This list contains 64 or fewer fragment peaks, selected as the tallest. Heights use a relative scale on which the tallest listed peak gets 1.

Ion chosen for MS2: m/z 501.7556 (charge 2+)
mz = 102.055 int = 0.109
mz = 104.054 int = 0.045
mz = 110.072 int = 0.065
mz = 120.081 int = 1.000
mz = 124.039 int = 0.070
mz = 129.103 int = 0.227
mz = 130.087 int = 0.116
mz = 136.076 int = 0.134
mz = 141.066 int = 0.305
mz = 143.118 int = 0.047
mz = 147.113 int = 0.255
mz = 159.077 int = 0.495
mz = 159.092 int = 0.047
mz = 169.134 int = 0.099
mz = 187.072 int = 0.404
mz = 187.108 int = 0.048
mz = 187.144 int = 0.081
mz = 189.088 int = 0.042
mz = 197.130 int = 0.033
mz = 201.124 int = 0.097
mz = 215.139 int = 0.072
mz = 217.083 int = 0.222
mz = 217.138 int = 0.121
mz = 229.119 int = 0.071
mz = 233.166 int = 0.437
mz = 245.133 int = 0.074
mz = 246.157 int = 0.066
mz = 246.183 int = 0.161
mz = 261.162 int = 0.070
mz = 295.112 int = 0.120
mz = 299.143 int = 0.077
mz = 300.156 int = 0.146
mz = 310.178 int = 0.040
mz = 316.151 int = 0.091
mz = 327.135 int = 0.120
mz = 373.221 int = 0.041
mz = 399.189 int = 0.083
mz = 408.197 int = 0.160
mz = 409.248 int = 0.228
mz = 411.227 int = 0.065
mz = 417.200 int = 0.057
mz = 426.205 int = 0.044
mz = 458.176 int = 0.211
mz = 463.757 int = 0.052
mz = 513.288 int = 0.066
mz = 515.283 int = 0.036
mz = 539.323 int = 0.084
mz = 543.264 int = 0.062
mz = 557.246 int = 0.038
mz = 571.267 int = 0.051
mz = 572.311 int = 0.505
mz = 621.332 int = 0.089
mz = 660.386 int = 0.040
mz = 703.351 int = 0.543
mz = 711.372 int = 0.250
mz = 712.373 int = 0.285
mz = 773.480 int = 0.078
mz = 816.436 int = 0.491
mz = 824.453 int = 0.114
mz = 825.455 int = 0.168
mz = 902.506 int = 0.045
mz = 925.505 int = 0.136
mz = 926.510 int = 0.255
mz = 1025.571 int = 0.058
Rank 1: GELMYYVK, 99%
Chemical formula: C47H71N9O13S
Calculated monoisotopic mass: 1001.4892 Da
Explained intensity: 43%
Bonds covered: 6 of 7
Observed mass: 1001.497 Da
Order not fixed by the main ion series: G1-E2
Peak assignments:
mz = 102.055 int = 0.109 label = E immonium
mz = 104.054 int = 0.045 label = M immonium
mz = 110.072 int = 0.065 label = unassigned
mz = 120.081 int = 1.000 label = unassigned
mz = 124.039 int = 0.070 label = unassigned
mz = 129.103 int = 0.227 label = y1-18
mz = 130.087 int = 0.116 label = y1-17
mz = 136.076 int = 0.134 label = Y immonium
mz = 141.066 int = 0.305 label = unassigned
mz = 143.118 int = 0.047 label = unassigned
mz = 147.113 int = 0.255 label = y1
mz = 159.077 int = 0.495 label = a2
mz = 159.092 int = 0.047 label = unassigned
mz = 169.134 int = 0.099 label = unassigned
mz = 187.072 int = 0.404 label = b2
mz = 187.108 int = 0.048 label = unassigned
mz = 187.144 int = 0.081 label = unassigned
mz = 189.088 int = 0.042 label = unassigned
mz = 197.130 int = 0.033 label = unassigned
mz = 201.124 int = 0.097 label = unassigned
mz = 215.139 int = 0.072 label = unassigned
mz = 217.083 int = 0.222 label = unassigned
mz = 217.138 int = 0.121 label = unassigned
mz = 229.119 int = 0.071 label = unassigned
mz = 233.166 int = 0.437 label = unassigned
mz = 245.133 int = 0.074 label = unassigned
mz = 246.157 int = 0.066 label = unassigned
mz = 246.183 int = 0.161 label = y2
mz = 261.162 int = 0.070 label = unassigned
mz = 295.112 int = 0.120 label = unassigned
mz = 299.143 int = 0.077 label = unassigned
mz = 300.156 int = 0.146 label = b3
mz = 310.178 int = 0.040 label = unassigned
mz = 316.151 int = 0.091 label = unassigned
mz = 327.135 int = 0.120 label = unassigned
mz = 373.221 int = 0.041 label = unassigned
mz = 399.189 int = 0.083 label = unassigned
mz = 408.197 int = 0.160 label = int LMY
mz = 409.248 int = 0.228 label = y3
mz = 411.227 int = 0.065 label = unassigned
mz = 417.200 int = 0.057 label = unassigned
mz = 426.205 int = 0.044 label = int YYV
mz = 458.176 int = 0.211 label = int MYY
mz = 463.757 int = 0.052 label = unassigned
mz = 513.288 int = 0.066 label = unassigned
mz = 515.283 int = 0.036 label = unassigned
mz = 539.323 int = 0.084 label = unassigned
mz = 543.264 int = 0.062 label = unassigned
mz = 557.246 int = 0.038 label = int MYYV
mz = 571.267 int = 0.051 label = unassigned
mz = 572.311 int = 0.505 label = y4
mz = 621.332 int = 0.089 label = unassigned
mz = 660.386 int = 0.040 label = unassigned
mz = 703.351 int = 0.543 label = y5
mz = 711.372 int = 0.250 label = unassigned
mz = 712.373 int = 0.285 label = unassigned
mz = 773.480 int = 0.078 label = unassigned
mz = 816.436 int = 0.491 label = y6
mz = 824.453 int = 0.114 label = unassigned
mz = 825.455 int = 0.168 label = unassigned
mz = 902.506 int = 0.045 label = unassigned
mz = 925.505 int = 0.136 label = unassigned
mz = 926.510 int = 0.255 label = unassigned
mz = 1025.571 int = 0.058 label = unassigned
Apparently also in the isolation window: FLTDVTIGDKTYK [z=3] - 261.162 = b2 | 310.178 = y2 | 411.227 = y3 | 539.323 = y4 | 711.372 = y6 | 824.453 = y7 | 925.505 = y8

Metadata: The study covers Nitratidesulfovibrio vulgaris str. Hildenborough and Methanococcus maripaludis S2. Sample details: material: whole cells; medium: CCMA medium, anaerobic, 37 °C; time: stationary phase. enzyme=trypsin. Instrument: Orbitrap Exploris 480 (fragmentation by HCD).